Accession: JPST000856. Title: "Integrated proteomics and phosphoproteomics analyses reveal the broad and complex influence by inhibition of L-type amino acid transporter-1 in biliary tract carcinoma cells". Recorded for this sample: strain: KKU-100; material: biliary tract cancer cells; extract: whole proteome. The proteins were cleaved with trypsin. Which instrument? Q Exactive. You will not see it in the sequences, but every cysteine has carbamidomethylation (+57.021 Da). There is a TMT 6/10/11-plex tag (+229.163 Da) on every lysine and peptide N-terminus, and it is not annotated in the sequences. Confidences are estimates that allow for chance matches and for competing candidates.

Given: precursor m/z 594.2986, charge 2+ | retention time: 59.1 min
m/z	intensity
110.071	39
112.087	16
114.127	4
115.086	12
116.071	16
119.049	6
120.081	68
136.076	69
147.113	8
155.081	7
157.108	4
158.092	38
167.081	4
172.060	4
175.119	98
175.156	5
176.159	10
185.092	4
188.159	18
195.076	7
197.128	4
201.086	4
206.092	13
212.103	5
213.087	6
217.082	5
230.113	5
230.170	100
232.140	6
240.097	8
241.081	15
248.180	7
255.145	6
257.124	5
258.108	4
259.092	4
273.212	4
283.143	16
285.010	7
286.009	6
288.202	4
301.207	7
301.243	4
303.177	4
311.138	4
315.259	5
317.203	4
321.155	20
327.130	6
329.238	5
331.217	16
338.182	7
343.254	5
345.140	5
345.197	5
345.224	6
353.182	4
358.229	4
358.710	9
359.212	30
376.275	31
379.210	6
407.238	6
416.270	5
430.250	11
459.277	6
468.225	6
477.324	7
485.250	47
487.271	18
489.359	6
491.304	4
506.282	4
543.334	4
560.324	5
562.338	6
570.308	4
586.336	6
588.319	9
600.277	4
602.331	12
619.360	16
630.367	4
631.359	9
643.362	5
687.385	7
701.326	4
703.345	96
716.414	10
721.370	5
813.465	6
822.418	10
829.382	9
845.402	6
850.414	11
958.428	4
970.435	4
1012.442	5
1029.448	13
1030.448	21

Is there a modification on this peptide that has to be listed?
No.

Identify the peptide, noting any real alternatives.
{"EQTDFYR": "99%"}

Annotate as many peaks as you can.
y_1 at 175.119, y_2 at 338.182, y_3 at 485.250, y_4 at 600.277, y_5 at 701.326, y_6 at 829.382, b_1 at 359.212, b_2 at 487.271, b_3 at 588.319, b_4 at 703.345, b_5 at 850.414, y_1-H2O at 157.108, y_1-NH3 at 158.092, y_2-NH3 at 321.155, y_3-NH3 at 468.225, b_3-H2O at 570.308, a_1 at 331.217, a_2 at 459.277, a_3 at 560.324, a_5 at 822.418, int QT-H2O at 212.103, int TD at 217.082, int QT at 230.113, int FY-CO at 283.143, int FY at 311.138, int QTD-H2O at 327.130, int QTD at 345.140, immonium R-NH3 at 112.087, immonium F at 120.081, immonium Y at 136.076, tag ion at 230.170

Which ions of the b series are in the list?
b1, b2, b3, b4 and b5.

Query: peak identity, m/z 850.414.
The signal at m/z 850.414 is annotated b_5: the first 5 residues (EQTDF), charge 1+.